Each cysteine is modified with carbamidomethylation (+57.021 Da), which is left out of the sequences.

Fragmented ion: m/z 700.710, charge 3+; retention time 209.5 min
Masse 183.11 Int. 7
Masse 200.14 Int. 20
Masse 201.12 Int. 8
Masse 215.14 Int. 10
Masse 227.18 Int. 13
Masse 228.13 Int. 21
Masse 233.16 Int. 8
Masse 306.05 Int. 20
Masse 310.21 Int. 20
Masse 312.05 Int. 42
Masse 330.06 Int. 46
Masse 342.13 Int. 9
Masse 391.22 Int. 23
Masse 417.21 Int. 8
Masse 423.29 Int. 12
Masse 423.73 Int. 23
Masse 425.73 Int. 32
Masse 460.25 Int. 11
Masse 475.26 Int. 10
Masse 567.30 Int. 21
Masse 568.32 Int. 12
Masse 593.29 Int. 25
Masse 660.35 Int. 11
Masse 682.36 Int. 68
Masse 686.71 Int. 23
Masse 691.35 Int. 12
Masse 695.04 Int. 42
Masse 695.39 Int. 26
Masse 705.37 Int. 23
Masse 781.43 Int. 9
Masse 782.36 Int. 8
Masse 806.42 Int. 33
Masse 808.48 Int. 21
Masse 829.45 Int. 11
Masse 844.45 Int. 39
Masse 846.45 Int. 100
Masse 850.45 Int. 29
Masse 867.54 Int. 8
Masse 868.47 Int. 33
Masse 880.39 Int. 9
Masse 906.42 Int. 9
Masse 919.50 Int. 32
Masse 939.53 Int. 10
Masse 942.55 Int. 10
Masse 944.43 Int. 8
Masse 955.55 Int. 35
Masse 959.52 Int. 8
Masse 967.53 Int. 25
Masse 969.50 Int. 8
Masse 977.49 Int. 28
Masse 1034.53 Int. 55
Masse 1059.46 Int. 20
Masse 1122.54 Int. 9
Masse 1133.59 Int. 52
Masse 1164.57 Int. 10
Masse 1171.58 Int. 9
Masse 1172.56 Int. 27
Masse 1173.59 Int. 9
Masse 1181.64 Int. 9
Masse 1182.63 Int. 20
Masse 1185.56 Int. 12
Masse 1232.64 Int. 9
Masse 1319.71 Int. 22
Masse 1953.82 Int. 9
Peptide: (carb)-RVPTANVSVVDLTCRLEK - 99%
Modifications: carbamylation on the N-terminus
Molecular formula: C88H154N28O29S
Bond coverage: 9 of 17
Source protein: Glyceraldehyde-3-phosphate dehydrogenase (GAPDH, P04406)
Residues whose order the peaks leave open: R1-A5, C14-K18
Assigned peaks: y5 705.37, y6 806.42, y7 919.50, y7²⁺ 460.25, y8 1034.53, y9 1133.59, y9²⁺ 567.30, y10 1232.64, y11 1319.71, y11²⁺ 660.35, b5 568.32, b6 682.36, b7 781.43, b7²⁺ 391.22, b8 868.47, b9 967.53, b11 1181.64, y15-NH3²⁺ 844.45, b8-H2O 850.45, b8-H2O²⁺ 425.73, b9-H2O²⁺ 475.26, parent-NH3³⁺ 695.04, LT internal 215.14

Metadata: This one is from Homo sapiens. Recorded for this sample: material: cell lysate tryptic digest; method: 1D RP UHPLC-MS/MS, 480 min gradient. Fragmented using HCD.